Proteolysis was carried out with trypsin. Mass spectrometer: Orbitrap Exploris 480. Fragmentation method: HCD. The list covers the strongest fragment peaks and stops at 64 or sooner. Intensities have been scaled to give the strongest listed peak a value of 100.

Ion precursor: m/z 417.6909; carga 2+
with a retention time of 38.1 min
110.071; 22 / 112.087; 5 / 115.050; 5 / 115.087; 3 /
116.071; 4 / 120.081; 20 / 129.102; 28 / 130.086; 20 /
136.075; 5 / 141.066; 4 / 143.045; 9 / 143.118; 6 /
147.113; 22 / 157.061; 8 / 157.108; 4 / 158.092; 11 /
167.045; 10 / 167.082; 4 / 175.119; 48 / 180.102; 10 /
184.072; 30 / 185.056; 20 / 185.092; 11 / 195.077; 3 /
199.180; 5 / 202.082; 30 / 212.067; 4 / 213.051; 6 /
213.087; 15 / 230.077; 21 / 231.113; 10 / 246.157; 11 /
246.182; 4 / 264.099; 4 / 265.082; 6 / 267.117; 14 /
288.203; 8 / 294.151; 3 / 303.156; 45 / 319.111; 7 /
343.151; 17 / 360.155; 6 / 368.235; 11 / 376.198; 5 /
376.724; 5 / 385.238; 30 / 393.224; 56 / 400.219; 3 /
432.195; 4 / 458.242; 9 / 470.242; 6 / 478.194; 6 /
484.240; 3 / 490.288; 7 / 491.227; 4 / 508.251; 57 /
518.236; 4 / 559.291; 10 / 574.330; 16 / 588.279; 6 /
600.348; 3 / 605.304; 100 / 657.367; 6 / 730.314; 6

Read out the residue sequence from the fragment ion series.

Precursor: m/z 417.6909; charge: 2+; neutral mass: 833.367 Da.

Stepping through the y ions from the C-terminus, beginning from water plus a proton (19.018):
y1 175.119: +156.101 = R
y2 246.157: +71.038 = A
y3 393.224: +147.067 = F
y4 508.251: +115.027 = D
y5 605.304: +97.053 = P
Difference between MH+ and the last y ion: 229.07 = a gap, perhaps D + N

Combined: (229.07 Da)PDFAR. These steps give only the mass of each gap.

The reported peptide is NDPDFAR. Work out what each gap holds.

The gap of 229.07 is ND, calculated 229.070.
Peptide mass: 833.367 Da (calculated).

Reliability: very high
Explained peaks: y1 (175.119) | y2 (246.157) | y3 (393.224) | y4 (508.251) | y5 (605.304) | y5++ (303.156) | b2 (230.077) | y1-H2O (157.108) | y1-NH3 (158.092) | y3-NH3 (376.198) | y4-NH3 (491.227) | y5-NH3 (588.279) | y5-H2O++ (294.151) | b2-H2O (212.067) | b2-NH3 (213.051) | a2 (202.082) | internal-DP-CO (185.092) | internal-DP (213.087) | internal-PDF (360.155) | immonium R-NH3 (112.087) | immonium F (120.081)